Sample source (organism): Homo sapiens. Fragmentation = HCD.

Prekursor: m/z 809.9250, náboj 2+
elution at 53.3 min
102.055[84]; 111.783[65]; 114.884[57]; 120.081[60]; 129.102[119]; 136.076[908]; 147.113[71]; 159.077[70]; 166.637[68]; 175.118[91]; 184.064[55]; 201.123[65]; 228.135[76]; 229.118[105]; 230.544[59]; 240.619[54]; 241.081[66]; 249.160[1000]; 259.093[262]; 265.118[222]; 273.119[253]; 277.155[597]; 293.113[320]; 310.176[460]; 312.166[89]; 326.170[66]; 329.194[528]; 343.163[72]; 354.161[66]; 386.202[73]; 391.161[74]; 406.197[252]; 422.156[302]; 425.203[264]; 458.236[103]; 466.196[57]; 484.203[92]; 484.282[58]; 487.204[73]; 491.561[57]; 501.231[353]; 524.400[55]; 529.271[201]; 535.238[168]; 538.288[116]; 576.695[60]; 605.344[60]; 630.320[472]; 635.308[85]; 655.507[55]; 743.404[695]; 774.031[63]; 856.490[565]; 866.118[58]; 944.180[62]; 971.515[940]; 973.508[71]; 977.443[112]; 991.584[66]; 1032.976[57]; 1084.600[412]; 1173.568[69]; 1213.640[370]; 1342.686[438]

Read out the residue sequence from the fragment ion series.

With m/z 809.9250 and charge 2+, the precursor has a neutral mass of 1617.835 Da.

From a start of water plus a proton (19.018), the y ions read from the C-terminal end:
y1 175.118: +156.100 = R
y3 329.194: +154.076 = a gap consistent with G + P
y4 458.236: +129.042 = E
y5 529.271: +71.035 = A
y6 630.320: +101.049 = T
y7 743.404: +113.084 = L/I
y8 856.490: +113.086 = L/I
y9 971.515: +115.025 = D
y10 1084.600: +113.085 = L/I
y11 1213.640: +129.040 = E
y12 1342.686: +129.046 = E
Intact peptide (MH+) less the final y ion: 276.16 = a gap consistent with L/I + Y

b-ion series, N-terminus onward, starting at 1.007 (a proton):
b2 277.155: +276.148 = a gap consistent with L/I + Y
b3 406.197: +129.042 = E
b4 535.238: +129.041 = E

Partial sequence: [276.148]EELDLLTAE[154.076]R. Leu and Ile weigh the same, so both are written L.

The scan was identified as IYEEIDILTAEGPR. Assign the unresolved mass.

The gap of 276.148 is IY, calculated 276.147.
The gap of 154.076 is GP, calculated 154.074.
The whole peptide comes to 1617.825 Da, against 1617.835 measured.

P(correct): 99%
Fragment annotation: {"y1": 175.118, "y3": 329.194, "y4": 458.236, "y5": 529.271, "y6": 630.320, "y7": 743.404, "y8": 856.490, "y9": 971.515, "y10": 1084.600, "y11": 1213.640, "y12": 1342.686, "b2": 277.155, "b3": 406.197, "b4": 535.238, "y3-17": 312.166, "a2": 249.160, "int. ID-28": 201.123, "int. ID": 229.118, "int. EE-18": 241.081, "int. EE": 259.093, "int. YE-28": 265.118, "int. YE": 293.113, "int. YEE": 422.156, "int. EEID": 487.204, "imm E": 102.055, "imm Y": 136.076}